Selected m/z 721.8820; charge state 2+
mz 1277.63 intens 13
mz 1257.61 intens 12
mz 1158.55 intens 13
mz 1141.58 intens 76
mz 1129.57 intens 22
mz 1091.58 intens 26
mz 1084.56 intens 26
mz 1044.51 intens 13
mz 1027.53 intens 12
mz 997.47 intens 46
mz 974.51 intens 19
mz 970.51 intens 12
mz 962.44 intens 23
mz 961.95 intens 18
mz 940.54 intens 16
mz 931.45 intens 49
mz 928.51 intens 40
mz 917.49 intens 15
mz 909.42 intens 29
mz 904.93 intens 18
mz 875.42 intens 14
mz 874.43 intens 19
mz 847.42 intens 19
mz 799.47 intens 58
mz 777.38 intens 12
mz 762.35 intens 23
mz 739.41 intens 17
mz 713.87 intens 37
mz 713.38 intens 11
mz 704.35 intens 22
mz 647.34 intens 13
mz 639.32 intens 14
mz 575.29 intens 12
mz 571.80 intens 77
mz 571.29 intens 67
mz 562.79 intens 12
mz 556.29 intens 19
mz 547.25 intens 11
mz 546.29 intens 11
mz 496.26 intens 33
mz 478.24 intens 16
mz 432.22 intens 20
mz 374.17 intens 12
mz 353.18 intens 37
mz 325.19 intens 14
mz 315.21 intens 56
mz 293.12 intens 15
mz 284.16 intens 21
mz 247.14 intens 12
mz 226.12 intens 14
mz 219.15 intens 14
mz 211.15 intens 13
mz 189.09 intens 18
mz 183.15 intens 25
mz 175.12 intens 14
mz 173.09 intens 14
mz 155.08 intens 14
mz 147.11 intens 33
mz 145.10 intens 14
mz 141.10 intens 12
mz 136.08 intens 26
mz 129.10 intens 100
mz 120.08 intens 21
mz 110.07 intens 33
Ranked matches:
1) TSIPLGPGHSYWK [99%]
Precursor mass error: +9.7 ppm
Bonds covered: 7 of 12
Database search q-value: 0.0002
Protein match: Methionine synthase (DEACI_1435, A0A8S0WF89)
Position in protein: 152-164
Order not shown by the fragments: T1-S2, P4-L5, G8-S10, Y11-W12
Peaks accounted for: 110.07 [imm(H)], 129.10 [y1-H2O], 136.08 [imm(Y)], 147.11 [y1], 189.09 [b2], 284.16 [b3-H2O], 325.19 [LGPG internal], 478.24 [y3-H2O], 496.26 [y3], 571.29 [y10++], 571.80 [y10++ iso1], 777.38 [y6], 874.43 [y7], 931.45 [y8], 1141.58 [y10]
Probable co-eluting peptide: ATANDTERVEAVFNTDEGAR (3+, m/z 722.68): 173.09 [b2], 175.12 [y1], 432.22 [y4], 547.25 [y5], 1158.55 [b11], 1257.61 [b12]

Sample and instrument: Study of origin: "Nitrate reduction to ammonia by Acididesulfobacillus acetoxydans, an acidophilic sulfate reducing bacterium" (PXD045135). In terms of species, the sample is from Acididesulfobacillus acetoxydans. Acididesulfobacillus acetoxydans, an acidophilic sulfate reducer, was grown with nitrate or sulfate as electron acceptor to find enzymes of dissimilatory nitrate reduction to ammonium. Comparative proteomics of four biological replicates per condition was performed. Recorded for this sample: strain: DSM 29876; material: cells; medium: anoxic basal medium with glycerol and yeast extract; time: mid-exponential phase; treatment: sulfate as electron acceptor (20 mM sulfate). For digestion, trypsin was used. How were the spectra acquired? On Orbitrap Exploris 480, using HCD.